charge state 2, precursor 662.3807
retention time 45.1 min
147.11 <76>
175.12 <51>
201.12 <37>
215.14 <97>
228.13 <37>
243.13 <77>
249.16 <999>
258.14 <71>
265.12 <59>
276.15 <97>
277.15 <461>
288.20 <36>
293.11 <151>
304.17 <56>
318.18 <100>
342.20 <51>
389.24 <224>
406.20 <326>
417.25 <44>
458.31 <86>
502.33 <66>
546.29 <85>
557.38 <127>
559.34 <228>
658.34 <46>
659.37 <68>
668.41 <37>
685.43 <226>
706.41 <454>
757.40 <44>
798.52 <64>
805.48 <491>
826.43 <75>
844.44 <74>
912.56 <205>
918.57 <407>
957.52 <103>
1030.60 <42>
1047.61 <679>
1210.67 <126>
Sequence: LYEIVFGILEK
Assignment confidence: secure, 99%
Modifications: none
Calculated monoisotopic mass: 1322.7486 Da
Error: -1.3 ppm
Backbone bonds with an ion: 9 of 10
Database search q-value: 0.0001
Precursor neutral mass: 1322.747 Da
Order not shown by the fragments: G7-I8
Explained peaks: 147.11 (y1), 276.15 (y2), 389.24 (y3), 559.34 (y5), 706.41 (y6), 805.48 (y7), 918.57 (y8), 1047.61 (y9), 1210.67 (y10), 277.15 (b2), 406.20 (b3), 258.14 (y2-H2O), 1030.60 (b9-H2O), 249.16 (a2), 215.14 (internal EI-CO), 243.13 (internal EI), 265.12 (internal YE-CO), 293.11 (internal YE), 304.17 (internal VFG), 318.18 (internal FGI), 342.20 (internal EIV), 417.25 (internal IVFG)
Looks chimeric with: KEAELSVSLLNIQVGLIR, 3+, precursor 661.39. Ions: 175.12 (y1), 288.20 (y2), 458.31 (y4), 658.34 (b6), 685.43 (y6), 757.40 (b7), 798.52 (y7), 844.44 (b8), 912.56 (y8), 957.52 (b9)

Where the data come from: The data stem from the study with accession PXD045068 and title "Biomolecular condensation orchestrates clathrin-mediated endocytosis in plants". This sample is of Arabidopsis thaliana origin. The peptides come from proteins digested with trypsin. Acquisition was done on Q Exactive.